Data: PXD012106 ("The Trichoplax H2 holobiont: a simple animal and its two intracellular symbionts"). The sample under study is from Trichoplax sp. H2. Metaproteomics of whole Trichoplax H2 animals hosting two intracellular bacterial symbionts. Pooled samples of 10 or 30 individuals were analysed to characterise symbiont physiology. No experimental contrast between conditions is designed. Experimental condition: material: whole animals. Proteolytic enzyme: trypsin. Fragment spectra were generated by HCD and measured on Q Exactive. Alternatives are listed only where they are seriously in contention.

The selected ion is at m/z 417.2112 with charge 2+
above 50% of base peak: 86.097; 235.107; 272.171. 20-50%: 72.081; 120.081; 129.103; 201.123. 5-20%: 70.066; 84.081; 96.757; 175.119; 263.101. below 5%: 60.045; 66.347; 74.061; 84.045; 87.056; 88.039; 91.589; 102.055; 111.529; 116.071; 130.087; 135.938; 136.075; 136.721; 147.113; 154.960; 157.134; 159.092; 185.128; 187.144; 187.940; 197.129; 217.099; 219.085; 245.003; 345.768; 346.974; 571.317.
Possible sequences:
* DFLADPR (about even, 55%)
* other (about even, 45%)
Annotation:
* 70.07 = P immonium
* 86.10 = L/I immonium
* 88.04 = a1
* 120.08 = F immonium
* 157.13 = internal LA-CO
* 175.12 = y1
* 185.13 = internal LA
* 235.11 = a2
* 263.10 = b2
* 272.17 = y2
* 571.32 = y5